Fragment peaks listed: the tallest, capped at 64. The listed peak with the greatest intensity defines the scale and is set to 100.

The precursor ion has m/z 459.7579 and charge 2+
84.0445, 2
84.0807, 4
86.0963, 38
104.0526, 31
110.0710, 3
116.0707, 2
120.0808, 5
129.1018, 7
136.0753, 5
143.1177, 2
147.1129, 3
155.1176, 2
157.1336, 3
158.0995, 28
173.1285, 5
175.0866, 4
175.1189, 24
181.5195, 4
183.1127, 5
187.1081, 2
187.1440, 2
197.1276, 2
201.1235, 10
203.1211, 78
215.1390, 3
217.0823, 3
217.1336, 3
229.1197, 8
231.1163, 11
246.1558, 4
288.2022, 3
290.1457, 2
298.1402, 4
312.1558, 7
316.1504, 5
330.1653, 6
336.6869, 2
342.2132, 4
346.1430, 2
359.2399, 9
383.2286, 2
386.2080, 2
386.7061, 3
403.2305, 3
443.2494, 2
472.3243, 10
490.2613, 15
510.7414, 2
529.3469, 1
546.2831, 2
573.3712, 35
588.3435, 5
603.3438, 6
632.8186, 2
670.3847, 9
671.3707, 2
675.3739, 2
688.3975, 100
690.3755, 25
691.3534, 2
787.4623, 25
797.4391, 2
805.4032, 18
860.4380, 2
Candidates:
1. MVDTIIAR, probability 99%
Precursor error: +0.9 ppm
Matched intensity: 67%
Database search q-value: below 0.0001
Organism: Toxoplasma gondii
Neutral mass: 917.501 Da
Order taken from the database: none
Ions assigned: 86.0963 imm L/I, 104.0526 imm M, 175.1189 y1, 187.1440 TI-CO internal, 197.1276 TI-H2O internal, 203.1211 a2, 215.1390 TI internal, 217.0823 DT internal, 231.1163 b2, 246.1558 y2, 298.1402 VDT-H2O internal, 312.1558 DTI-H2O internal, 316.1504 VDT internal, 330.1653 DTI internal, 342.2132 y3-NH3, 346.1430 b3, 359.2399 y3, 443.2494 DTII internal, 472.3243 y4, 573.3712 y5, 670.3847 y6-H2O, 671.3707 y6-NH3, 688.3975 y6, 787.4623 y7

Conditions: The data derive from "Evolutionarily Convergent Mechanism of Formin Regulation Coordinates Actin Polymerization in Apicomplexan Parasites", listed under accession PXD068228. The specimen is from Toxoplasma gondii ME49. Conditions of this sample: strain: ME49; extract: in-gel tryptic digest. Digestion protease: trypsin. Spectra from Orbitrap Eclipse.